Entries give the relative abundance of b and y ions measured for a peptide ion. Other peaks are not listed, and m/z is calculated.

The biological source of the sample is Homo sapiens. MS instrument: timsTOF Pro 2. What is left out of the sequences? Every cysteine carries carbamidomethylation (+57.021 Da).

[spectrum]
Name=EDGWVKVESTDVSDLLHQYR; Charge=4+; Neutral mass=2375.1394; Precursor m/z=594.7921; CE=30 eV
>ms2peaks
1245.622 : 6 <y10>, 1131.532 : 49 <b10>, 1130.595 : 52 <y9>, 1031.527 : 21 <y8>,
1030.484 : 30 <b9>, 944.992 : 69 <y16++>, 944.495 : 52 <y7>, 943.452 : 47 <b8>,
831.410 : 93 <y14++>, 829.468 : 79 <y6>, 814.409 : 51 <b7>, 781.876 : 15 <y13++>,
717.355 : 81 <y12++>, 716.384 : 74 <y5>, 673.839 : 67 <y11++>, 623.315 : 100 <y10++>,
603.300 : 94 <y4>, 587.246 : 38 <b5>, 565.801 : 52 <y9++>, 516.267 : 57 <y8++>,
488.178 : 34 <b4>, 472.751 : 98 <y7++>, 466.241 : 76 <y3>, 415.238 : 6 <y6++>,
169.595 : 6 <y2++>

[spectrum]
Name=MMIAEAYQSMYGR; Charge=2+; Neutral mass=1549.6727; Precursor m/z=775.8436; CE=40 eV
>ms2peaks
1419.640 : 8 <y12>, 1319.547 : 11 <b11>, 1288.599 : 16 <y11>, 1175.515 : 42 <y10>,
1104.478 : 75 <y9>, 975.435 : 58 <y8>, 904.398 : 100 <y7>, 810.352 : 11 <b7>,
741.335 : 58 <y6>, 647.289 : 38 <b6>, 613.276 : 39 <y5>, 576.252 : 42 <b5>,
526.244 : 23 <y4>, 447.209 : 20 <b4>, 395.204 : 13 <y3>, 376.172 : 15 <b3>,
263.088 : 20 <b2>, 232.140 : 11 <y2>

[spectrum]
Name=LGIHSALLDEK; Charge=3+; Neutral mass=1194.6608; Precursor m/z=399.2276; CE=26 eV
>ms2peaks
920.520 : 17 <b9>, 912.479 : 30 <y8>, 805.493 : 56 <b8>, 775.420 : 100 <y7>,
692.409 : 29 <b7>, 688.388 : 49 <y6>, 617.350 : 84 <y5>, 579.325 : 51 <b6>,
541.796 : 43 <y10++>, 525.285 : 54 <b10++>, 508.288 : 26 <b5>, 504.266 : 63 <y4>,
460.764 : 51 <b9++>, 456.743 : 49 <y8++>, 421.256 : 33 <b4>, 403.250 : 44 <b8++>,
391.182 : 38 <y3>, 309.179 : 62 <y5++>, 290.166 : 38 <b6++>, 276.155 : 34 <y2>

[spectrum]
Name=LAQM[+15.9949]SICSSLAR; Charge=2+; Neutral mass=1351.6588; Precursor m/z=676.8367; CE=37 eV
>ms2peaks
1168.545 : 8 <y10>, 1040.486 : 49 <y9>, 893.451 : 59 <y8>, 693.335 : 100 <y6>,
533.304 : 69 <y5>, 313.187 : 47 <b3>

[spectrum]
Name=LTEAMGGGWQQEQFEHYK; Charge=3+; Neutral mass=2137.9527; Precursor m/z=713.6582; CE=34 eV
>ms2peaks
1422.644 : 16 <y10>, 1236.564 : 22 <y9>, 1159.520 : 30 <b11>, 1108.506 : 37 <y8>,
1013.442 : 51 <y17++>, 980.447 : 25 <y7>, 962.918 : 44 <y16++>, 903.403 : 21 <b9>,
898.396 : 56 <y15++>, 862.878 : 74 <y14++>, 851.405 : 20 <y6>, 797.358 : 100 <y13++>,
768.847 : 72 <y12++>, 723.346 : 39 <y5>, 618.786 : 39 <y9++>, 576.278 : 77 <y4>,
554.757 : 4 <y8++>, 546.259 : 23 <b5>, 490.727 : 56 <y7++>, 447.235 : 74 <y3>,
415.219 : 33 <b4>, 310.176 : 43 <y2>

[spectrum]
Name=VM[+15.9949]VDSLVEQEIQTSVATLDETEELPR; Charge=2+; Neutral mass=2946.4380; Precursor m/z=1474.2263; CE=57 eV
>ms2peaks
1273.627 : 39 <y11>, 1101.542 : 92 <y9>, 988.458 : 82 <y8>, 873.431 : 100 <y7>,
661.323 : 37 <b6>

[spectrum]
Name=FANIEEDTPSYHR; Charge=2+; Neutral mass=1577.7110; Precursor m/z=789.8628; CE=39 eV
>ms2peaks
1246.570 : 50 <y10>, 1133.486 : 51 <y9>, 1004.443 : 46 <y8>, 920.400 : 65 <b8>,
875.401 : 54 <y7>, 659.326 : 100 <y5>, 575.282 : 20 <b5>

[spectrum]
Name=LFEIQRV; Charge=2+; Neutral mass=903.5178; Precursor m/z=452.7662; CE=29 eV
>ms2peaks
791.441 : 28 <y6>, 644.373 : 100 <y5>, 515.330 : 38 <y4>, 402.246 : 46 <y3>,
390.202 : 16 <b3>, 274.187 : 26 <y2>, 261.160 : 4 <b2>